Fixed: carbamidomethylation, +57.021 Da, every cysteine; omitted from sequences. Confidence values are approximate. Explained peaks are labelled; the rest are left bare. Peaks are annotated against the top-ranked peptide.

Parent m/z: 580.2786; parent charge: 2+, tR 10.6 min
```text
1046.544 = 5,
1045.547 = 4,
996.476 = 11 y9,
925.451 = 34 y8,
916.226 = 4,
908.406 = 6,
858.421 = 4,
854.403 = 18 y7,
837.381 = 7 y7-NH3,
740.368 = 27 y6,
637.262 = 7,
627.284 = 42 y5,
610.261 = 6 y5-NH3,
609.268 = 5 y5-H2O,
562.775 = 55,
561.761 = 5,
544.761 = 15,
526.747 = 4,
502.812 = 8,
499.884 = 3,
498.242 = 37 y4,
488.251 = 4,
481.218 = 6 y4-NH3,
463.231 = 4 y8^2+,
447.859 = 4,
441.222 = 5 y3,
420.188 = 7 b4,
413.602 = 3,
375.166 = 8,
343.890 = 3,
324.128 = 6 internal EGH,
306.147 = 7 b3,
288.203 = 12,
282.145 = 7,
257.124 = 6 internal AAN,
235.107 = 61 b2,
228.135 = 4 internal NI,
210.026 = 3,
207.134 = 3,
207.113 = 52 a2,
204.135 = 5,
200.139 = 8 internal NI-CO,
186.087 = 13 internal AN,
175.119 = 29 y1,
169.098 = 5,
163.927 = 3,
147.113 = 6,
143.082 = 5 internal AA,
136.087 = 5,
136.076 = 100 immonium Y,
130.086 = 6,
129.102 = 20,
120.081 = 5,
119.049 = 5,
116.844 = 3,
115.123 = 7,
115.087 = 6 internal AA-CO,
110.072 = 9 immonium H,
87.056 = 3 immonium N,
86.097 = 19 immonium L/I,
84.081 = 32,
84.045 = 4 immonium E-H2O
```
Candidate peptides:
  YAANIEGHER 99%
Elemental formula: C49H74N16O17 | Calculated monoisotopic mass: 1158.5418 Da | Error: +0.7 ppm | Matched intensity: 66% | Backbone bonds with an ion: 8 of 9 | Residues the ladder does not order: H8-E9

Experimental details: This sample is of Saccharomyces cerevisiae origin. The study asks whether Plasmodium falciparum NEDD8 is a functional NEDD8 that conjugates to cullins. HA-tagged PfNEDD8 or yeast Rub1 was expressed in a Saccharomyces cerevisiae rub1 deletion strain, and anti-HA immunoprecipitates were analysed by mass spectrometry in three independent experiments. Immunoprecipitates from the wild type strain served as the negative control. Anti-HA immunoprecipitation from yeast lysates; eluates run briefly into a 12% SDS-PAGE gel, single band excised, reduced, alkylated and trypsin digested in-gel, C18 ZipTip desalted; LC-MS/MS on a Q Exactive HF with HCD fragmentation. Recorded for this sample: strain: BY4741; material: anti-HA immunoprecipitate of cell lysate; genotype: rub1 deletion expressing HA-tagged P. falciparum NEDD8; treatment: anti-HA immunoprecipitation; medium: YPD; extract: in-gel tryptic digest. Proteolytic enzyme: trypsin. Spectra were acquired by HCD fragmentation; the instrument was Q Exactive HF.